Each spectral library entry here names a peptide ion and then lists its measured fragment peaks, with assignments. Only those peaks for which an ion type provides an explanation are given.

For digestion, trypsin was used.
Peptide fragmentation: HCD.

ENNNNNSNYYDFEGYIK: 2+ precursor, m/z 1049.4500
(226.083, 27.8%) = b2-H2O
(229.094, 27.5%) = internal NN
(244.092, 20.7%) = b2
(260.198, 56.4%) = y2
(340.125, 20.2%) = b3-H2O
(350.138, 13.8%) = internal EGY
(423.262, 29.8%) = y3
(454.169, 18.5%) = b4-H2O
(472.184, 11.6%) = b4
(480.283, 91.8%) = y4
(568.213, 14.1%) = b5-H2O
(609.330, 44.8%) = y5
(691.306, 14.8%) = y11-NH3^2
(756.399, 80.5%) = y6
(770.279, 11.6%) = b7-NH3
(871.424, 74.2%) = y7
(1034.485, 100.0%) = y8
(1179.557, 19.4%) = y9-H2O
(1197.548, 63.5%) = y9
(1293.590, 36.8%) = y10-H2O
(1294.568, 16.6%) = y10-NH3
(1311.596, 41.6%) = y10
(1398.637, 55.5%) = y11
(1512.652, 35.4%) = y12
(1626.718, 26.0%) = y13
Confidence: 99%

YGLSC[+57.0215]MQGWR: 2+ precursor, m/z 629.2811
(133.043, 2.2%) = imm C(cam)
(136.076, 75.5%) = imm Y
(143.118, 7.0%) = internal GL-CO
(159.093, 2.5%) = imm W
(171.114, 2.3%) = internal GL
(173.129, 4.5%) = internal LS-CO
(175.119, 16.6%) = y1
(183.113, 2.0%) = internal LS-H2O
(193.097, 7.8%) = a2
(201.123, 7.9%) = internal LS
(221.093, 41.1%) = b2
(248.070, 6.6%) = internal SC[+57.0215]
(258.145, 5.8%) = internal GLS
(334.177, 6.8%) = b3
(361.199, 3.2%) = y2
(403.198, 3.2%) = b4-H2O
(418.221, 19.1%) = y3
(421.210, 3.3%) = b4
(462.699, 2.6%) = y7^2
(529.250, 4.1%) = y4-NH3
(546.280, 16.2%) = y4
(620.275, 3.1%) = prec-H2O^2
(677.319, 29.7%) = y5
(837.351, 45.2%) = y6
(906.371, 4.3%) = y7-H2O
(924.383, 100.0%) = y7
(1037.466, 16.5%) = y8
(1076.475, 2.0%) = y9-H2O
(1077.473, 2.3%) = y9-NH3
(1094.488, 40.5%) = y9
Confidence: 99%

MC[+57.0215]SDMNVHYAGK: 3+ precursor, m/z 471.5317
(147.113, 100.0%) = y1
(204.133, 54.9%) = y2
(275.174, 43.9%) = y3
(438.237, 82.3%) = y4
(575.293, 98.6%) = y5
(674.355, 44.4%) = y6
(788.404, 61.7%) = y7
Confidence: 99%

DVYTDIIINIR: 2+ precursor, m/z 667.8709
(175.120, 25.4%) = y1
(187.108, 100.0%) = a2
(215.103, 39.8%) = b2
(228.137, 7.2%) = internal IN
(237.125, 20.6%) = internal YT-CO
(265.119, 16.3%) = internal YT
(362.134, 14.3%) = internal YTD-H2O
(378.164, 13.6%) = b3
(380.146, 19.1%) = internal YTD
(385.219, 10.1%) = y3-NH3
(402.247, 18.0%) = y3
(479.212, 9.8%) = b4
(515.331, 45.1%) = y4
(628.414, 60.2%) = y5
(741.501, 49.2%) = y6
(856.530, 61.0%) = y7
(957.576, 86.2%) = y8
(1120.641, 53.0%) = y9
Confidence: 99%